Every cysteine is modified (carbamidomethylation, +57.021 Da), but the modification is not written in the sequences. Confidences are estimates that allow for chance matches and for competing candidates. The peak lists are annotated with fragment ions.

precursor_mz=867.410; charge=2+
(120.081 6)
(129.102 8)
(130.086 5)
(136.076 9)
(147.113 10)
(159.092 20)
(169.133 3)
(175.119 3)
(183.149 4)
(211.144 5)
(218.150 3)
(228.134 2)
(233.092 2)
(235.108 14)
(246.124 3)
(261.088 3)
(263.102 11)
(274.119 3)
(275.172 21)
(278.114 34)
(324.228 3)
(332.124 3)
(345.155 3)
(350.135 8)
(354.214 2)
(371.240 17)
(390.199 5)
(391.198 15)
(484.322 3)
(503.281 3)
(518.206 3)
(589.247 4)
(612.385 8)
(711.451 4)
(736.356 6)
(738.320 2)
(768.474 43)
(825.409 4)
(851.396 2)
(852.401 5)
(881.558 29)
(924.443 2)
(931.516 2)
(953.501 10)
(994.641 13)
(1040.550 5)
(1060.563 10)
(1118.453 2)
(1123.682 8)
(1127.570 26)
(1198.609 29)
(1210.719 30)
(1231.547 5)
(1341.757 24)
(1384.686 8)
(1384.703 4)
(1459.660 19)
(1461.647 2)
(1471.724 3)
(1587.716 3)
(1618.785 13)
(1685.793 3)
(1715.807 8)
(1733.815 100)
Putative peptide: unknown
Precursor neutral mass: 1732.805 Da

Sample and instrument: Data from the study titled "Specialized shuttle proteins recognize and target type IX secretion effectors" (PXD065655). The analysed material came from Flavobacterium johnsoniae. Recorded for this sample: strain: CJ1827 (streptomycin-resistant derivative of ATCC 17061); material: cell lysate; medium: Casitone Yeast Extract (CYE); extract: anti-GFP co-immunoprecipitation after DSSO cross-linking. The digest was prepared with trypsin. Instrument of acquisition: Q Exactive Plus. Note that fragments of known charge are reported as if singly charged.